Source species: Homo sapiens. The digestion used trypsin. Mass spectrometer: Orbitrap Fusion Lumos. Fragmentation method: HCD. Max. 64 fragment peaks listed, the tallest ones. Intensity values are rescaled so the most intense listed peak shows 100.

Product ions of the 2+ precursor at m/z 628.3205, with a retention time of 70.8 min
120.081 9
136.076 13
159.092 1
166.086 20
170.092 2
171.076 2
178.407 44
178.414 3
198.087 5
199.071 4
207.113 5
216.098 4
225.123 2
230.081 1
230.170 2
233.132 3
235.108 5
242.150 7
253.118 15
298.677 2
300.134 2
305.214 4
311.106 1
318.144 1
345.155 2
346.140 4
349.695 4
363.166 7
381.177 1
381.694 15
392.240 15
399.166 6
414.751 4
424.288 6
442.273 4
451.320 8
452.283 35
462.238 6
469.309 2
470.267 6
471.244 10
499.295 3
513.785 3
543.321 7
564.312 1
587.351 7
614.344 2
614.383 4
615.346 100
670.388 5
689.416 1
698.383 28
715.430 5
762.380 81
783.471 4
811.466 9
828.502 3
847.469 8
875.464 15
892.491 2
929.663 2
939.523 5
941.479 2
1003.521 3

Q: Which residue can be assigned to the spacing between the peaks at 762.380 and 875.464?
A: gap=113.084; residue=leucine or isoleucine (L/I); residue mass=113.084

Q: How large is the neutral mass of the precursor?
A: Mass (neutral) 1254.626 Da, computed as (m/z − 1.00728) × 2.

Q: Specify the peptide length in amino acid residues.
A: Its length is 7 residues.

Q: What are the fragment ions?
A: y1 166.086, y2 253.118, y3 381.177, b1 452.283, b2 615.346, b3 762.380, b4 875.464, b5 1003.521, y2-H2O 235.108, y3-H2O 363.166, b3-CH4SO 698.383, b4-CH4SO 811.466, b5-CH4SO 939.523, a1 424.288, a2 587.351, a4 847.469, QS-H2O internal 198.087, QS internal 216.098, IQ internal 242.150, YM(+15.99) internal 311.106, imm F 120.081, imm Y 136.076, intact tag 305.214

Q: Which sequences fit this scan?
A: (+304.21)-FYM(+15.99)IQSF
Confidence: 99%

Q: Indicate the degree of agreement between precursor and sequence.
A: Theoretical m/z 628.3212; mass error -1.2 ppm.